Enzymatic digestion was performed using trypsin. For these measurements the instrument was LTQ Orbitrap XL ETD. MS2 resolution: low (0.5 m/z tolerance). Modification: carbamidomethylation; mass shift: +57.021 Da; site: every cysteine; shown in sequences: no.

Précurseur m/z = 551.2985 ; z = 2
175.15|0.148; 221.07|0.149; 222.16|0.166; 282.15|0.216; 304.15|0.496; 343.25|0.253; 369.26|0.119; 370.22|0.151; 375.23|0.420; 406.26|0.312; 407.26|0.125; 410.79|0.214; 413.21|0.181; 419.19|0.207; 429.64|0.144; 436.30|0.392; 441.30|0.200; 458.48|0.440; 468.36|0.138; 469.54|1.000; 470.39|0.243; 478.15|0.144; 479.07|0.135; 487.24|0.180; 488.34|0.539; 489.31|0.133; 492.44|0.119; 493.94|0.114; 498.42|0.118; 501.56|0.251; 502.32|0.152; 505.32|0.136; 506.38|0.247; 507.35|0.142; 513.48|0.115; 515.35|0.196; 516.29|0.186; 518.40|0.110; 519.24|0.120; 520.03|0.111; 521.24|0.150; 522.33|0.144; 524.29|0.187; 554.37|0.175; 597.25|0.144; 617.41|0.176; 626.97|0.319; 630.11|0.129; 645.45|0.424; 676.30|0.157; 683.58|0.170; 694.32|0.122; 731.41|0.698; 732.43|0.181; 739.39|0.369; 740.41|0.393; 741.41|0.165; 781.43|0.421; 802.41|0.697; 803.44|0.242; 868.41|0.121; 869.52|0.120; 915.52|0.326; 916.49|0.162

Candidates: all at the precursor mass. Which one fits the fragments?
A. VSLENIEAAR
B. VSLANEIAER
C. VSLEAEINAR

Candidate B.

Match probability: 0.99
Peak labels: y1 175.15; b3-H2O 282.15; y2 304.15; a4 343.25; y3 375.23; y8++ 458.48; y4 488.34; y4 isotope 489.31; y5 617.41; y6 731.41; y6 isotope 732.43; b8-NH3 781.43; y7 802.41; y7 isotope 803.44; y8 915.52; y8 isotope 916.49